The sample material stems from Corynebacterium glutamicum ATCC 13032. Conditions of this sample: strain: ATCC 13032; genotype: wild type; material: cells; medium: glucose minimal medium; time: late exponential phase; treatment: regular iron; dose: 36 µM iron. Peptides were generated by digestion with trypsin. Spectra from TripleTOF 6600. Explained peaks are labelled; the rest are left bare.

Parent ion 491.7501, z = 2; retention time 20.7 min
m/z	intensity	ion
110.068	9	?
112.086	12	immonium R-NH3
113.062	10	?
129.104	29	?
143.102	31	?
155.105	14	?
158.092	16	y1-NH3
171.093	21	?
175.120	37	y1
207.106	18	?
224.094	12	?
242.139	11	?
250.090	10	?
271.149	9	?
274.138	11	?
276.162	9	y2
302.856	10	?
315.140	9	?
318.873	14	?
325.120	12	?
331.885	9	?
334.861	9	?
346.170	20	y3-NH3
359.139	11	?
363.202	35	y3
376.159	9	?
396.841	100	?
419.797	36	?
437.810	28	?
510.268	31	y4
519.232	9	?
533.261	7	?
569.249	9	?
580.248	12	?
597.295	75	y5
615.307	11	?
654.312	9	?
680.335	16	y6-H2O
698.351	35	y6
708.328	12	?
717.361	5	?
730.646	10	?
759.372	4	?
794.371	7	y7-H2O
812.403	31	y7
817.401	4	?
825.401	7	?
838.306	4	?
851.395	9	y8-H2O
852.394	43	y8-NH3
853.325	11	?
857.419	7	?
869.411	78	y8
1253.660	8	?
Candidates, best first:
- IGNTSFSTR [99%]
Modifications: none
Elemental formula: C41H67N13O15
Calculated monoisotopic mass: 981.4880 Da
Precursor mass error: -2.4 ppm
Intensity explained: 45%
Bonds covered: 8 of 8
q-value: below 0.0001
Protein match: Predicted thioesterase (Cgl2451, Q8NMW3)
Taxon: Corynebacterium glutamicum
Observed mass: 981.486 Da
Order not shown by the fragments: none